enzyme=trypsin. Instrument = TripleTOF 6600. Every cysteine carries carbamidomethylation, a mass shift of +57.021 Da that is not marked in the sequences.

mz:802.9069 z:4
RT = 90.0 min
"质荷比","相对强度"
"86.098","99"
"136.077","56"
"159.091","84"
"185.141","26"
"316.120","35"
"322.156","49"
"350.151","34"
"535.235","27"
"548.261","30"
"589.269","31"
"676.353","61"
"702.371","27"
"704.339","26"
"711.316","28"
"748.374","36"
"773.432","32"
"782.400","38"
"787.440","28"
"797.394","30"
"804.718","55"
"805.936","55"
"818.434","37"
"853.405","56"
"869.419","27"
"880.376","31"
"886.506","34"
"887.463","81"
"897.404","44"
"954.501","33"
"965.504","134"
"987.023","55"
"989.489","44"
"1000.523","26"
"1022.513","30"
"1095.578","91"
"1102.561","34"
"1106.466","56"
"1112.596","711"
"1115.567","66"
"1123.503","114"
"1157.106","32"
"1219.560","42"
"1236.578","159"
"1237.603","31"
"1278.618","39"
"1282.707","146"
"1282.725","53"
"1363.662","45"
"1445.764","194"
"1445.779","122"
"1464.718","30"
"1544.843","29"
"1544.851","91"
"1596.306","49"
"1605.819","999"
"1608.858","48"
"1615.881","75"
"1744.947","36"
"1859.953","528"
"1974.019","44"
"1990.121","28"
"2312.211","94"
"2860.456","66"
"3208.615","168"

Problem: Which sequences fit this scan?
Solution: WYGQPHGAPELLDEAVYGLPEVNREQIK
Certainty: 0.99

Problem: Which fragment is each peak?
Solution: y9 at 1112.596, y16 at 1859.953, prec at 3208.615, b11 at 1236.578, y11 at 1282.707, y12 at 1445.779, b10 at 1123.503, imm. L/I at 86.098, y20 at 2312.211, y9-NH3 at 1095.578, imm. W at 159.091, y14 at 1615.881, b10-NH3 at 1106.466, imm. Y at 136.077, y17++ at 987.023, a2 at 322.156, b8 at 897.404, b11-NH3 at 1219.560, y15 at 1744.947, y7 at 886.506, b2 at 350.151, b8-NH3 at 880.376, b13 at 1464.718, y13 at 1544.843, y6 at 787.440, b4 at 535.235

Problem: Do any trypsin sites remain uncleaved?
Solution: 1 skipped, after R24.

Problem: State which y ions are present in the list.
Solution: y6, y7, y9, y11, y12, y13, y14, y15, y16, y17 and y20.

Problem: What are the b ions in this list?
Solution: b2, b4, b8, b10, b11 and b13.